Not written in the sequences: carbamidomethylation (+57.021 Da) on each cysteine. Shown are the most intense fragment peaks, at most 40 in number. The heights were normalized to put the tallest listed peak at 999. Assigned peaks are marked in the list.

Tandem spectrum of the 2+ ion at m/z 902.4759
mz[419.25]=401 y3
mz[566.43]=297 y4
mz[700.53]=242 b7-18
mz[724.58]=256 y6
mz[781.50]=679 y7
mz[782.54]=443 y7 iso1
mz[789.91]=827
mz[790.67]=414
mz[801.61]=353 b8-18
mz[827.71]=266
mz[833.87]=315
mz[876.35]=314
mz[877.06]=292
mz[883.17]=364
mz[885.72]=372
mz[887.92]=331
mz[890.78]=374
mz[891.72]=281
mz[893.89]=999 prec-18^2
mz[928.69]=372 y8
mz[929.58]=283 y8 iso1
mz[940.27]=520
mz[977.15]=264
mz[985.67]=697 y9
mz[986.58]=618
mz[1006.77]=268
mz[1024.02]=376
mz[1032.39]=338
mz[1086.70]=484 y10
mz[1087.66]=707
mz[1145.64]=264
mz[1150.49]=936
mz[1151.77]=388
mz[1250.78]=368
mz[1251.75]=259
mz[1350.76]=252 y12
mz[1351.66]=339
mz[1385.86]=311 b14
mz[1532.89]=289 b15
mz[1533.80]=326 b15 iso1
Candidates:
  LLVGATYTGFGSAFFPR 0.99
Elemental formula: C87H126N20O22
Precursor mass error: +0.9 ppm
Share of listed intensity explained: 41%
From protein: Plexin-D1 (Plxnd1, Q3UH93)
Position in protein: 209-225
Measured neutral mass: 1802.937 Da
Residues the ladder does not order: L1-A5, T6-Y7, S12-A13, P16-R17

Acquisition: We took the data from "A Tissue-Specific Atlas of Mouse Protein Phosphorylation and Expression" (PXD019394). The origin of the sample is Mus musculus. Sample conditions: run type: fraction series; material: brain; extract: whole proteome, in-gel tryptic digest; fraction: 2. Proteins were digested with trypsin. Acquisition details: instrument LTQ Orbitrap, fragmentation CID. Expect fragment mass errors of up to 0.5 m/z.